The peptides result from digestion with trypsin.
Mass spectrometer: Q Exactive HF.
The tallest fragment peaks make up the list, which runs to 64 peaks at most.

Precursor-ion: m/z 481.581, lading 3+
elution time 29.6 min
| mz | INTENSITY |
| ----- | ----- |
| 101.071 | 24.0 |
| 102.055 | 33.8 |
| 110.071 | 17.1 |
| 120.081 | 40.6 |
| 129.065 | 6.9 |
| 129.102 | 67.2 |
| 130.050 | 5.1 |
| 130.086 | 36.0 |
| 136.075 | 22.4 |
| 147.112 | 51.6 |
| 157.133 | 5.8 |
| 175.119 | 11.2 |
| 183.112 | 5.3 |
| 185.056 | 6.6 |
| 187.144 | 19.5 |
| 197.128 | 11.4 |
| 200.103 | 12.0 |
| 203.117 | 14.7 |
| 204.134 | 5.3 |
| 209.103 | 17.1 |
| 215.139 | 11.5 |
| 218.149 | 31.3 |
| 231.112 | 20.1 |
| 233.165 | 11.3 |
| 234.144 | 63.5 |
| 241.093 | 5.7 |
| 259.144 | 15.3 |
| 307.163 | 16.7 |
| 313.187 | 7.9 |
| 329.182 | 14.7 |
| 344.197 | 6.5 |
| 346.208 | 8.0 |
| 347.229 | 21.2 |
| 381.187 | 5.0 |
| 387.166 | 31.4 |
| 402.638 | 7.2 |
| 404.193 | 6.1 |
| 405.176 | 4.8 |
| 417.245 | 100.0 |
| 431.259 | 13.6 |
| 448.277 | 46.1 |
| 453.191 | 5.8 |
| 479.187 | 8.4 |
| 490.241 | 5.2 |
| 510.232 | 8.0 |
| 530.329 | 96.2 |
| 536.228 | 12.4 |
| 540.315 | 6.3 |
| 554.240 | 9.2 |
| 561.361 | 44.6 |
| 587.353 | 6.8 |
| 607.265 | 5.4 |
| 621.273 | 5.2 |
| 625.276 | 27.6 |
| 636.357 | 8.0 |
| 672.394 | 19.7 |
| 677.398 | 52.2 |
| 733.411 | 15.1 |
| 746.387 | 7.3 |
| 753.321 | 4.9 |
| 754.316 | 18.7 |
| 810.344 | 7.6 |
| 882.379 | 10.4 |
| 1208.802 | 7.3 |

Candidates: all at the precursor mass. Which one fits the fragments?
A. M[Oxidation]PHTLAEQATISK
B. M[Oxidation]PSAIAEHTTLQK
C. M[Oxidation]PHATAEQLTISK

Selected: C, M[Oxidation]PHATAEQLTISK.

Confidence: secure, 99%
Explained peaks:
101.071	imm. Q
102.055	imm. E
110.071	imm. H
129.102	y1-H2O
130.086	y1-NH3
147.112	y1
234.144	y2
347.229	y3
381.187	int. HATA
448.277	y4
453.191	b4
490.241	b5-CH4SO
536.228	b5-H2O
554.240	b5
561.361	y5
607.265	b6-H2O
625.276	b6
672.394	y6-NH3
754.316	b7
882.379	b8